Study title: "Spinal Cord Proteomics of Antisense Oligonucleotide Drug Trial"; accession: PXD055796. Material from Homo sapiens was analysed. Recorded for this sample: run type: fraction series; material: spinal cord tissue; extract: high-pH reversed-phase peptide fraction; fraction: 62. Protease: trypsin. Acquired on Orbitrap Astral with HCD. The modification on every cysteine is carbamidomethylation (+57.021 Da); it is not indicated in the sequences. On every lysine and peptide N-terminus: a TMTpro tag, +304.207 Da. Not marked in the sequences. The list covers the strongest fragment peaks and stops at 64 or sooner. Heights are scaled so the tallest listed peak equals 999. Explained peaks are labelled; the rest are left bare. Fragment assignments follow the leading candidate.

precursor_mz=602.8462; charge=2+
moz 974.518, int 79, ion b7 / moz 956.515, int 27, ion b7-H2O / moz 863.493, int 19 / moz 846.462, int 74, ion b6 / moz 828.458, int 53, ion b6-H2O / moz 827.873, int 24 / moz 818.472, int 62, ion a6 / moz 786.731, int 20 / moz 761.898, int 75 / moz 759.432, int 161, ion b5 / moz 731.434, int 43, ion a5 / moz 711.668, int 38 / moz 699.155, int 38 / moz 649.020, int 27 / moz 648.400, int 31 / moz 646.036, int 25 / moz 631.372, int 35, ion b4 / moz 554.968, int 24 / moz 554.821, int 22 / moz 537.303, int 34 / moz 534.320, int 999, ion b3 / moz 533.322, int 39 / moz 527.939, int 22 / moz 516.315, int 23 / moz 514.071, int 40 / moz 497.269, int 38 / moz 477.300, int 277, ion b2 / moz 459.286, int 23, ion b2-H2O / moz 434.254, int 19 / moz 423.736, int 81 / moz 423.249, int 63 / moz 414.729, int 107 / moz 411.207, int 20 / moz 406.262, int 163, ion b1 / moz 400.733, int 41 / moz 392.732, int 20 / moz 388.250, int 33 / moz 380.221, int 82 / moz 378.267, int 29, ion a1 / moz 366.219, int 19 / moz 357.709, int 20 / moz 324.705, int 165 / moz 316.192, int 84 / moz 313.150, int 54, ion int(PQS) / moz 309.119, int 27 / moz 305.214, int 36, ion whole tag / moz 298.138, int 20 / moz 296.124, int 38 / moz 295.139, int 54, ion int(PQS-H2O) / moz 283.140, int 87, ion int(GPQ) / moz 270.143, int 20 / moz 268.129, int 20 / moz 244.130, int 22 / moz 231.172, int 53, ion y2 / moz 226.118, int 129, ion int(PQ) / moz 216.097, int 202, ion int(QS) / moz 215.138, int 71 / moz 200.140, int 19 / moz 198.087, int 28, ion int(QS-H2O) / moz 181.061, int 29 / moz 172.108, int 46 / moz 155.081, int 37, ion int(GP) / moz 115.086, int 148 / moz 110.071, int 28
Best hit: TAGPQSQVL
Confidence: 99%
Modifications: only the fixed ones | Calculated mass: 1203.6784 Da | Precursor mass error: -0.5 ppm | Cleavages seen: 7 of 8 | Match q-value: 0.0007 | Protein: Alpha-adducin (ADD1, P35611) | Location: 516-524 | Protein's organism: Homo sapiens | Termini: one end was not made by the enzyme | Residues whose order the peaks leave open: V8-L9